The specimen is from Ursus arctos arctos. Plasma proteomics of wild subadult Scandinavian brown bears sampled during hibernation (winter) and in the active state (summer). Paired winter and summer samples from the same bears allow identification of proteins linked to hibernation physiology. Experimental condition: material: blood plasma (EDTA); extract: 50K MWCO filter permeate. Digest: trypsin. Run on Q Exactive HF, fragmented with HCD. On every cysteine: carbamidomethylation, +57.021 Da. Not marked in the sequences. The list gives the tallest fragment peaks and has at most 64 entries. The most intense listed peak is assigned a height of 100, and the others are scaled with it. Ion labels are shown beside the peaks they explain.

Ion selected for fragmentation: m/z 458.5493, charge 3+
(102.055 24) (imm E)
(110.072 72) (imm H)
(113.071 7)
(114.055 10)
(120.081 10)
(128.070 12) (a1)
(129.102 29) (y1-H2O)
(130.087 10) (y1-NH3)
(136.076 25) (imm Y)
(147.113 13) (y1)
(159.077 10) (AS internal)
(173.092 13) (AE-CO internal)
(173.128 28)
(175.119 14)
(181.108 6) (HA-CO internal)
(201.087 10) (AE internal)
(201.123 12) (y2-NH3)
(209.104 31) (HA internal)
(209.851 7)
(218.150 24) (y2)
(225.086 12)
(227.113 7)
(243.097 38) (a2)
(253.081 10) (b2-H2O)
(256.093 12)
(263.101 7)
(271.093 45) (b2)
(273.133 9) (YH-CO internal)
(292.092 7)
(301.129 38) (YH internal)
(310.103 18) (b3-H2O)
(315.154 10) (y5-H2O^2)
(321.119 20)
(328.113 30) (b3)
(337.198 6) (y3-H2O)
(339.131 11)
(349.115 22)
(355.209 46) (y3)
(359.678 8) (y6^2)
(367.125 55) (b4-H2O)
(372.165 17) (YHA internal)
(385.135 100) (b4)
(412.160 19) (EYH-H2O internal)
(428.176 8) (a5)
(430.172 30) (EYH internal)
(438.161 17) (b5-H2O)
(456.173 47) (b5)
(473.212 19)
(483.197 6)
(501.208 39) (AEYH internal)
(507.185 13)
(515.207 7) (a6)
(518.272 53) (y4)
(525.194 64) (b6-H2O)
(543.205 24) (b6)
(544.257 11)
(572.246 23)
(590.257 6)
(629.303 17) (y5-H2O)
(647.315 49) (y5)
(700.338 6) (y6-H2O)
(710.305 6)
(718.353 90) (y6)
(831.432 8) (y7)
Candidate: (+26.02)-EDGGASLAEYHAK (prob. 90%)
PTMs: an acetaldehyde adduct on the N-terminus
Theoretical neutral mass: 1372.6259 Da
Error: +0.1 ppm
Matched intensity: 82%